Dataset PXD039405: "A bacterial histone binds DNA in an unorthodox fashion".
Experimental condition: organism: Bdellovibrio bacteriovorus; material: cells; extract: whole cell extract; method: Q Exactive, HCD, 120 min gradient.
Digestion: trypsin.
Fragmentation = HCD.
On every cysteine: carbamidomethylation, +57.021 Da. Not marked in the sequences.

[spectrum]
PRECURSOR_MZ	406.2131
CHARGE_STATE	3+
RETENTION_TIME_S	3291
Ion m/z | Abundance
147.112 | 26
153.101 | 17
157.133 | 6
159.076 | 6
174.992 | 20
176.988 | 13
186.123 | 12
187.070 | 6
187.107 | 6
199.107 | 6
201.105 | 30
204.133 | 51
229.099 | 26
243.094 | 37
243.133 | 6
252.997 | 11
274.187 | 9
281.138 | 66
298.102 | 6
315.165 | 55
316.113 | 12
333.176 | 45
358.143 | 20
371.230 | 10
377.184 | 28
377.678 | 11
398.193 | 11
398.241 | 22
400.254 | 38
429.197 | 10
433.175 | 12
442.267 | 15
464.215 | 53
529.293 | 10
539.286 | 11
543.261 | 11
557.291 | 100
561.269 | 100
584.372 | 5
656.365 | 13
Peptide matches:
1. KIEADVPMEGK: near certain
Calculated monoisotopic mass: 1215.6169 Da; Precursor error: +0.4 ppm; Bonds covered: 8 of 10
Interpreted peaks:
147.112	y1
159.076	internal AD-28
186.123	y2-18
187.070	internal AD
187.107	y2-17
201.105	internal PM-28
204.133	y2
229.099	internal PM
243.133	internal IE
281.138	y5^2
298.102	internal EAD-18
315.165	y3-18
316.113	internal EAD
333.176	y3
358.143	internal PME
371.230	b3
429.197	internal IEAD
442.267	b4
464.215	y4
529.293	a5
539.286	b5-18
543.261	y5-18
557.291	b5
561.269	y5
656.365	b6